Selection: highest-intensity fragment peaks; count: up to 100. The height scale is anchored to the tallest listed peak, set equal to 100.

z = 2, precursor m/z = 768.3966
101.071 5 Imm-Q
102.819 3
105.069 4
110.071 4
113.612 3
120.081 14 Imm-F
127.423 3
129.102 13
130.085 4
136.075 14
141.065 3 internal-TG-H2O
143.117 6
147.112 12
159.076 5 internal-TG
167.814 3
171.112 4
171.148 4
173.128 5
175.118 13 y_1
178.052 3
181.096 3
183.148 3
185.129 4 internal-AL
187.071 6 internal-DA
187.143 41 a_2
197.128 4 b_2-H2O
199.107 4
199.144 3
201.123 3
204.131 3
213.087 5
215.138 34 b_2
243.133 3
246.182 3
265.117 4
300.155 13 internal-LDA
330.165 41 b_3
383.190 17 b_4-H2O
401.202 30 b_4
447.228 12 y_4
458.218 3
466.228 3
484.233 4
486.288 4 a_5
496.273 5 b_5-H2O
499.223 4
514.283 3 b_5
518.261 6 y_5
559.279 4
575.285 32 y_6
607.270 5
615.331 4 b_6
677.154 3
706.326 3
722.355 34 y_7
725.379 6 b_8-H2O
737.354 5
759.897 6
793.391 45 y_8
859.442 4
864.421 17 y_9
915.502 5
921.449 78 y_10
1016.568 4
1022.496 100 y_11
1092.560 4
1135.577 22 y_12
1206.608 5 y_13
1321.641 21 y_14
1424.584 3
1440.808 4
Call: TLDALTGAAFGASGQR [99%]
Modified residues: none
Calculated monoisotopic mass: 1534.7740 Da
Error: +3.0 ppm
Matched intensity: 78%
Protein match: Probable methylmalonate-semialdehyde/malonate-semialdehyde dehydrogenase [acylating], mitochondrial (mmsdh, Q54I10)
Measured neutral mass: 1534.779 Da
Order not fixed by the main ion series: T1-L2, S13-Q15

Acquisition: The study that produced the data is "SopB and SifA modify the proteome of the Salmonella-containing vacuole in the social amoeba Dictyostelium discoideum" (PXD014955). Organisms in this study: Dictyostelium discoideum and Salmonella enterica subsp. enterica serovar Typhimurium str. 14028S. Recorded for this sample: fraction: gel slice 4. Proteins were proteolysed with trypsin. For these measurements the instrument was Q Exactive and fragmentation was done by HCD.